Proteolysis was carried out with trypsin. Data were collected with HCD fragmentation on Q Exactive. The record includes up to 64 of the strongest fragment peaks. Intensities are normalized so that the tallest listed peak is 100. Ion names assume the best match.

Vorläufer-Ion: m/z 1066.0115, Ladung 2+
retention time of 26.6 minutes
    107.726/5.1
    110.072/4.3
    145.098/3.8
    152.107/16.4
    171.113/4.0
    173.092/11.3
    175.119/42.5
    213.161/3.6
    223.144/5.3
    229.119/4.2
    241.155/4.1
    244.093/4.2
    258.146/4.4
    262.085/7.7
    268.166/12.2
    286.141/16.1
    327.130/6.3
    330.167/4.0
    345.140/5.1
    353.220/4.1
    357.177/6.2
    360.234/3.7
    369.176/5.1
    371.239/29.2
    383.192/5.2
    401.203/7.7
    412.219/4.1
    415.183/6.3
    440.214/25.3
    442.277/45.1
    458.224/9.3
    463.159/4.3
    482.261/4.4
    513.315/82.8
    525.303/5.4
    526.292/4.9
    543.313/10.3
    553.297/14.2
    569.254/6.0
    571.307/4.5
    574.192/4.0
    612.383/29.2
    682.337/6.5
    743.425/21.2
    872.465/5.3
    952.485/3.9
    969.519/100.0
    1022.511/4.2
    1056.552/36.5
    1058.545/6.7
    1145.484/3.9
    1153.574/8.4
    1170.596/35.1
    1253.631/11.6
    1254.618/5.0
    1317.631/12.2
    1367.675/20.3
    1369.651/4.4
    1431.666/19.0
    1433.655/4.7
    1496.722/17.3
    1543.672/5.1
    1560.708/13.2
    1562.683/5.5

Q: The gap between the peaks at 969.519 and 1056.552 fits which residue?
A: The gap is 87.033, which matches serine (S), residue mass 87.032.

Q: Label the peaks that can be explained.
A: 145.098 (a2), 171.113 (int. GL), 173.092 (b2), 175.119 (y1), 229.119 (int. ID), 244.093 (int. EN), 262.085 (int. NM(+15.99)), 268.166 (b3-H2O), 286.141 (int. IDG), 330.167 (int. TID), 357.177 (int. LEN), 371.239 (y2), 383.192 (b4-H2O), 401.203 (b4), 415.183 (int. DGLE), 440.214 (b5-H2O), 442.277 (y3), 458.224 (b5), 463.159 (int. NM(+15.99)NS), 513.315 (y4), 543.313 (a6), 553.297 (b6-H2O), 571.307 (b6), 612.383 (y5), 682.337 (b7-H2O), 743.425 (y6), 872.465 (y7), 952.485 (y8-NH3), 969.519 (y8), 1056.552 (y9), 1145.484 (b11-NH3), 1153.574 (y10-NH3), 1170.596 (y10), 1253.631 (y11-CH4SO), 1317.631 (y11), 1367.675 (y12-CH4SO), 1431.666 (y12), 1496.722 (y13-CH4SO), 1560.708 (y13)

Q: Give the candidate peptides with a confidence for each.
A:
  ATIDGLENM(+15.99)NSPEMVAAK(+68.03)R	0.99

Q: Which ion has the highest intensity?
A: Assignment for m/z 969.519: y8, i.e. the last 8 residues (PEMVAAKR), charge 1+.

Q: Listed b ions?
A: b2, b4, b5 and b6.

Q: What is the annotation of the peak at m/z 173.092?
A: The peak at m/z 173.092 is assigned to b2, which represents the first 2 residues (AT), charge 1+.